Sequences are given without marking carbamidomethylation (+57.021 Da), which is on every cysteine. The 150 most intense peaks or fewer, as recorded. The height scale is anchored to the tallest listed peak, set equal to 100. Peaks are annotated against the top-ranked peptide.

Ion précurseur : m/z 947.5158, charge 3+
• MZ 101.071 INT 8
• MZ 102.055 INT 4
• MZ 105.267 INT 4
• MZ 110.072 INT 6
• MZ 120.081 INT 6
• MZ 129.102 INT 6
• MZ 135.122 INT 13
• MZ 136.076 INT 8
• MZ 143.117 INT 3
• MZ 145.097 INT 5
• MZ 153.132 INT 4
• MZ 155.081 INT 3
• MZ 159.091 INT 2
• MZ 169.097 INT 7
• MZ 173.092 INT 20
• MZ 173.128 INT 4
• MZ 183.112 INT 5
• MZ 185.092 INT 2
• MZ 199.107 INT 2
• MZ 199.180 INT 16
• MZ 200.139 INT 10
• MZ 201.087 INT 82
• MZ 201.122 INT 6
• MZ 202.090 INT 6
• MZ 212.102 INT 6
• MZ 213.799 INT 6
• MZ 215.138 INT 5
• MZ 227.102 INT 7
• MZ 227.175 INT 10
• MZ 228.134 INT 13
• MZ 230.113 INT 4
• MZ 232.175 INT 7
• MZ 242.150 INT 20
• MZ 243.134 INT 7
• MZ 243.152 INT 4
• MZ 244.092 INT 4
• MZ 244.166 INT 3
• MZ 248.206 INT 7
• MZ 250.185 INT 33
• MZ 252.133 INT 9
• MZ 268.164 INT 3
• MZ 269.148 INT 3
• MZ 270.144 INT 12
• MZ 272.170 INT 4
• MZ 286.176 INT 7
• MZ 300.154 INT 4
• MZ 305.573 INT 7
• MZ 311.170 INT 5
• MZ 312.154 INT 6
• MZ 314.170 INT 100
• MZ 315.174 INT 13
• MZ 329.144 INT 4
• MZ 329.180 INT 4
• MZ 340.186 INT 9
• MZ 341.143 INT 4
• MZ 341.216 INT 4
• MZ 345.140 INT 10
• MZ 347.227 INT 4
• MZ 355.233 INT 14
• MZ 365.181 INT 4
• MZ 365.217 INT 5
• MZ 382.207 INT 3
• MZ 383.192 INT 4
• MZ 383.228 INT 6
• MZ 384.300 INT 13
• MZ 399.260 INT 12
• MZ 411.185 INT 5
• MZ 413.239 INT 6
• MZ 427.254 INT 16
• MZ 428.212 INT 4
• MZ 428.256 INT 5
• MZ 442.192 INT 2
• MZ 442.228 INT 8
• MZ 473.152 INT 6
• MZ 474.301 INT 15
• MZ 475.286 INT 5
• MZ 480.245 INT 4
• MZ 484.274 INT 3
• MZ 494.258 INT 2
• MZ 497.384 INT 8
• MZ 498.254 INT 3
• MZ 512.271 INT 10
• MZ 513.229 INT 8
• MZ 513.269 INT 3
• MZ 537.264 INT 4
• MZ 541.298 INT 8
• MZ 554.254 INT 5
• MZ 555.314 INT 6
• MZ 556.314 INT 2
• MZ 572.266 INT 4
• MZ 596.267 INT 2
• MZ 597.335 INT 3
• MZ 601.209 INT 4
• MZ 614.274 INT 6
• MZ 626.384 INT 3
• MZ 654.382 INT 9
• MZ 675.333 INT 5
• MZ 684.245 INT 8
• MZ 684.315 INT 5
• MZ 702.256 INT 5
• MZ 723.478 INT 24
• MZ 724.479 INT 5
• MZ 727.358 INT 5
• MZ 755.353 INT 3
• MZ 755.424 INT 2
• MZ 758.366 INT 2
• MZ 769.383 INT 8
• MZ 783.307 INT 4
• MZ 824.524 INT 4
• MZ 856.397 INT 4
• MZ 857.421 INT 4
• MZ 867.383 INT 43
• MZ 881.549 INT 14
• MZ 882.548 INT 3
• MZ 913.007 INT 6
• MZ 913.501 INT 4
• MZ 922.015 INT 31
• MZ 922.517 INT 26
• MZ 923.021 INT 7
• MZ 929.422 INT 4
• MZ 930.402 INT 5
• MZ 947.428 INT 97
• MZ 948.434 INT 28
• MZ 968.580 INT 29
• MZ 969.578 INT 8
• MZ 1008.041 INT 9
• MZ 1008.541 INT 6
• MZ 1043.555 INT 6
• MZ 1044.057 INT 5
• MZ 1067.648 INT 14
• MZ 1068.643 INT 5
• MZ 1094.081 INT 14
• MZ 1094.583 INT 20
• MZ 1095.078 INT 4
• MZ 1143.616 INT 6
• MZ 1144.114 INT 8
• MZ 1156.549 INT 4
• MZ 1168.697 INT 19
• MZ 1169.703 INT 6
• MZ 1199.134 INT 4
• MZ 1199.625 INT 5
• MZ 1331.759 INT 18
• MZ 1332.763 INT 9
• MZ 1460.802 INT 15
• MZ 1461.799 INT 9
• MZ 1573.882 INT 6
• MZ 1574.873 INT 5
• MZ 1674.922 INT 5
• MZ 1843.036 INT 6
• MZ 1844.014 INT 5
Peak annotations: 153.132 y1 +K[Label:13C(6)] | 250.185 y2 +P | 384.300 y3 +K[Label:13C(6)] | 497.384 y4 +L | 723.478 y6 +PE | 824.524 y7 +T | 881.549 y8 +G | 968.580 y9 +S | 1067.648 y10 +V | 1168.697 y11 +T | 1331.759 y12 +Y | 1460.802 y13 +E | 1573.882 y14 +L | 1674.922 y15 +T | 1843.036 y17 +PA | 922.015 y17^2 | 1008.041 y19^2 +GD | 1043.555 y20^2 +A | 1094.081 y21^2 +T | 1143.616 y22^2 +V | 201.087 b2 +AE | 314.170 b3 +L | 427.254 b4 +I | 555.314 b5 +Q | 654.382 b6 +V | 755.424 b7 +T | 135.122 y1-H2O | 232.175 y2-H2O | 913.007 y17-H2O^2 | 1199.134 y23-NH3^2 | 173.092 a2 | 286.176 a3 | 399.260 a4 | 626.384 a6 | 169.097 int(PA) | 173.128 int(VT-CO) | 183.112 int(VT-H2O) | 199.107 int(TP) | 199.180 int(LI-CO) | 200.139 int(QV-CO) | 201.122 int(VT) | 212.102 int(TAG-H2O) | 215.138 int(TL) | 227.102 int(PE) | 227.175 int(LI) | 228.134 int(QV) | 230.113 int(TAG) | 242.150 int(IQ) | 243.134 int(EL) | 244.092 int(AGD) | 248.206 int(LK[Label:13C(6)]) | 252.133 int(PAT-H2O) | 270.144 int(PAT) | 311.170 int(QVT-H2O) | 329.180 int(QVT) | 340.186 int(PEL) | 341.143 int(AGDP) | 341.216 int(IQV) | 345.140 int(TAGD) | 355.233 int(LIQ) | 383.228 int(PATL) | 474.301 int(PELK[Label:13C(6)]) | 484.274 int(ELIQ) | 512.271 int(PATLE) | 675.333 int(PATLEY) | 101.071 Imm-Q | 102.055 Imm-E | 136.076 Imm-Y | 202.090 b2+i | 243.152 int(IQ)+i | 315.174 b3+i | 428.256 b4+i | 513.269 int(PATLE)+i | 556.314 b5+i | 724.479 y6+i | 882.548 y8+i | 913.501 y17-H2O^2+i | 922.517 y17^2+i | 923.021 y17^2+2i | 969.578 y9+i | 1008.541 y19^2+i | 1044.057 y20^2+i | 1068.643 y10+i | 1094.583 y21^2+i | 1095.078 y21^2+2i | 1144.114 y22^2+i | 1169.703 y11+i | 1199.625 y23-NH3^2+i | 1332.763 y12+i | 1461.799 y13+i | 1574.873 y14+i
Potential peptides:
1) AELIQVTAGDPATLEYTVSGTPELK[Label:13C(6)]PK[Label:13C(6)] | 99%
Mods: a heavy SILAC label on K25 and a heavy SILAC label on K27 | Error: -0.1 ppm | Intensity explained: 71% | Bonds covered: 22 of 26 | Protein match: Titin (Ttn, A2ASS6) | Position in protein: 4911-4937 | Taxon: Mus musculus | Order not fixed by the main ion series: A1-E2, G9-D10, P11-A12, P22-E23

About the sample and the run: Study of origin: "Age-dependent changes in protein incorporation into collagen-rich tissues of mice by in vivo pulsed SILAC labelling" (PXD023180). Sample from Mus musculus. Experimental condition: treatment: pulsed SILAC heavy lysine diet. Cleaved with trypsin. Ions fragmented via HCD.